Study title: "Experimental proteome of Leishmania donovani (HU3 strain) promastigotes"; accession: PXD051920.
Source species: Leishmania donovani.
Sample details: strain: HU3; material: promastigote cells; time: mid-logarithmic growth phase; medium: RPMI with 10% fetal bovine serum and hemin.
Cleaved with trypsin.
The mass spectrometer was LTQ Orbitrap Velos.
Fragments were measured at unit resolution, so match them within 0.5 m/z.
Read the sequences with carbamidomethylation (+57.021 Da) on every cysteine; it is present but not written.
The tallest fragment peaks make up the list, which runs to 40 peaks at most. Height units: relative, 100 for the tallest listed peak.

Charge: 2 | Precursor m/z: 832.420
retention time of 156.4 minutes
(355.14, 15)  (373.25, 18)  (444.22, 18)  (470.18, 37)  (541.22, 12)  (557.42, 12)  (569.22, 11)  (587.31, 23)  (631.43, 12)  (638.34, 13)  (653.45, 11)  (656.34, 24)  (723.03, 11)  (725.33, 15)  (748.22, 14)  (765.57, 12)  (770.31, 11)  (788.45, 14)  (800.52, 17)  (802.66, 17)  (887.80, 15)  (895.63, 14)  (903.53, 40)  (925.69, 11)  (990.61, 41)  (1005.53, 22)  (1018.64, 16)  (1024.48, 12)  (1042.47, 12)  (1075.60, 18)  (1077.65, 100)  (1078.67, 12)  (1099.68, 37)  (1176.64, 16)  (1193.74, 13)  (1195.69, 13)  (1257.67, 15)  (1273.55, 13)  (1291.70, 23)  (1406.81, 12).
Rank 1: EQDDVSSSCVLALLK - 99%
Calculated mass: 1662.8135 Da
Species: Leishmania donovani
Interpreted peaks: y10 = 1077.65; y9 = 990.61; y8 = 903.53; b4-H2O = 470.18; b6-H2O or y6 = 656.34; b5 = 587.31; y12 = 1291.70; y4 = 444.22; y3 = 373.25; y11 = 1176.64; b3-H2O = 355.14; b12-H2O = 1273.55; y10 iso1 = 1078.67; y5 = 557.42; y13 = 1406.81; b5-H2O = 569.22